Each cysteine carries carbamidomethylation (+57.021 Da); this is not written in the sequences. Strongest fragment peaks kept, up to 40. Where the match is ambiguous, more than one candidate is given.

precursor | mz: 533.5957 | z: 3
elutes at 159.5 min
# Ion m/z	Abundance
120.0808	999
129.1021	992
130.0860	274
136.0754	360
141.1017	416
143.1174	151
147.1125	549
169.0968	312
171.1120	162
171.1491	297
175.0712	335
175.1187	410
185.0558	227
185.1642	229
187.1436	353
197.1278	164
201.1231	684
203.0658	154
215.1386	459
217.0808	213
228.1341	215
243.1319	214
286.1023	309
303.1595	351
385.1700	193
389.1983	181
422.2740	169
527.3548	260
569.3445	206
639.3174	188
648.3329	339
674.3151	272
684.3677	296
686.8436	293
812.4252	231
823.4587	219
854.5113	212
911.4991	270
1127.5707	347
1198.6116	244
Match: DSTPASEVQDFFKK
P(correct): 99%
Chemical formula: C71H107N17O25 | Mass error: +1.8 ppm | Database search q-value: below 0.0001 | Protein: Protein disulfide-isomerase A4 (pdia4, Q1ECX9) | Protein positions: 375-388 | Taxon: Danio rerio | Precursor neutral mass: 1597.765 Da
Annotation: 147.1125 -> y1+, 422.2740 -> y3+, 569.3445 -> y4+, 684.3677 -> y5+, 812.4252 -> y6+, 911.4991 -> y7+, 1127.5707 -> y9+, 1198.6116 -> y10+, 648.3329 -> y11++, 203.0658 -> b2+, 129.1021 -> y1-H2O+, 130.0860 -> y1-NH3+, 639.3174 -> y11-H2O++, 185.0558 -> b2-H2O+, 286.1023 -> b3-H2O+, 175.0712 -> a2+, 141.1017 -> internal-PA-CO, 169.0968 -> internal-PA, 217.0808 -> internal-SE, 228.1341 -> internal-VQ, 385.1700 -> internal-PASE, 120.0808 -> F immonium

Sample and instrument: Species: Danio rerio. Enzyme: trypsin. MS used: Q Exactive.